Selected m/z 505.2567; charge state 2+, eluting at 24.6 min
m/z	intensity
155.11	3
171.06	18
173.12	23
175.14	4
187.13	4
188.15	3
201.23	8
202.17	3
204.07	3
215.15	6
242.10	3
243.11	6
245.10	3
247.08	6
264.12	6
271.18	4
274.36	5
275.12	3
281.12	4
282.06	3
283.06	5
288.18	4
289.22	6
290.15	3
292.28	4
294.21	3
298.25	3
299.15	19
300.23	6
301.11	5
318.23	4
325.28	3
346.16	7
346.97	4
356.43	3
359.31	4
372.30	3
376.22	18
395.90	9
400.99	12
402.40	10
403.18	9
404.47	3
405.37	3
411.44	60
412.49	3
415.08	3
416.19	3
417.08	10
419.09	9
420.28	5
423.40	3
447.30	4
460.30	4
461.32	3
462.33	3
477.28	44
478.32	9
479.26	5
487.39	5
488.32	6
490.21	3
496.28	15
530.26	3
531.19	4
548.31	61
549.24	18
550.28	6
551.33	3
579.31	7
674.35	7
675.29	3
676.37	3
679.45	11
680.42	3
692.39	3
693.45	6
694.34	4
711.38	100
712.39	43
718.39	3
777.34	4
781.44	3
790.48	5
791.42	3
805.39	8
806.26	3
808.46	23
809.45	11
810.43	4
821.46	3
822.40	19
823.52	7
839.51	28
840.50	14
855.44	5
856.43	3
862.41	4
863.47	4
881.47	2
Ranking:
1. GLQYATSNR | 0.99
Chemical formula: C42H68N14O15
Calculated monoisotopic mass: 1008.4989 Da
Mass error: -0.0 ppm
Share of listed intensity explained: 55%
Bond coverage: 7 of 8
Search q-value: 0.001
Order not fixed by the main ion series: G1-L2
Ions assigned: 171.06 [b2], 175.14 [y1], 281.12 [b3-H2O], 289.22 [y2], 299.15 [b3], 376.22 [y3], 411.44 [y7-H2O++], 462.33 [b4], 477.28 [y4], 478.32 [y4 M+1], 496.28 [precursor-H2O++], 530.26 [y5-H2O], 548.31 [y5], 549.24 [y5 M+1], 711.38 [y6], 712.39 [y6 M+1], 821.46 [y7-H2O], 822.40 [y7-NH3], 823.52 [y7-NH3 M+1], 839.51 [y7], 840.50 [y7 M+1]

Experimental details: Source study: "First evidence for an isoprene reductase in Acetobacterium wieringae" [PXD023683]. Experimental condition: organism: enrichment culture (Acetobacterium wieringae and Comamonas sp.); material: cells; medium: H2/bicarbonate minimal medium; treatment: isoprene; time: 10 days. Cleaved with trypsin. MS2 spectra: HCD, acquired on Orbitrap Fusion Lumos. MS2 resolution: low (0.5 m/z tolerance).